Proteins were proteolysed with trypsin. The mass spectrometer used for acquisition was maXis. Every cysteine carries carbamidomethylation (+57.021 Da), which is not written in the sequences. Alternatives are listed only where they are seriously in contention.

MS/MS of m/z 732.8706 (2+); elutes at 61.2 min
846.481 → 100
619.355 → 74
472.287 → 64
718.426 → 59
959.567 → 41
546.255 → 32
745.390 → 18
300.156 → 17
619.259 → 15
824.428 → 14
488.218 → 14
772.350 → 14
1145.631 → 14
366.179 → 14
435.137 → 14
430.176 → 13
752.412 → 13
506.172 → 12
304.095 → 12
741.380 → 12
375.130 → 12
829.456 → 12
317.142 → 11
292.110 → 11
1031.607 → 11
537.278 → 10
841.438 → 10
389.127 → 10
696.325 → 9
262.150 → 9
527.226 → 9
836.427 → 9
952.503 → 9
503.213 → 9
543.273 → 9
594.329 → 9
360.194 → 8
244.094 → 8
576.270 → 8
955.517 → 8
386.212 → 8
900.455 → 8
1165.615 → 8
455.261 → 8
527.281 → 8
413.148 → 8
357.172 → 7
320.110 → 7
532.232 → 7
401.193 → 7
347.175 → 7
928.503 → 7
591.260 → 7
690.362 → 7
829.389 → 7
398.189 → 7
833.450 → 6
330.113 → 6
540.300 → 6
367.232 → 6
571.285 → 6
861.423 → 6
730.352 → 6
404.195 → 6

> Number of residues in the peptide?
13 amino acid residues.

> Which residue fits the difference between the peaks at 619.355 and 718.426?
Observed 99.071, residue mass 99.068, matched to valine (V).

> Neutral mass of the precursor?
First m/z − 1.00728, then × 2: 1463.727 Da.

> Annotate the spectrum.
y(2) (262.150); y(4) (472.287); y(5) (619.355); y(6) (718.426); y(7) (846.481); y(8) (959.567); y(10) (1145.631); b(3) (320.110); b(4) (435.137); b(5) (506.172); b(6) (619.259); y(4)-NH3 (455.261); y(7)-NH3 (829.456); a(6) (591.260); internal DAL (300.156); internal GMD (304.095); internal GMDA (375.130)

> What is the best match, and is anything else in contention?
MGMDALQVFPISR
How sure: 99%
Also possible: none in contention

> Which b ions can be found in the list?
b3, b4, b5 and b6.

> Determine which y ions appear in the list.
y2, y4, y5, y6, y7, y8 and y10.

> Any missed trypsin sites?
There are none.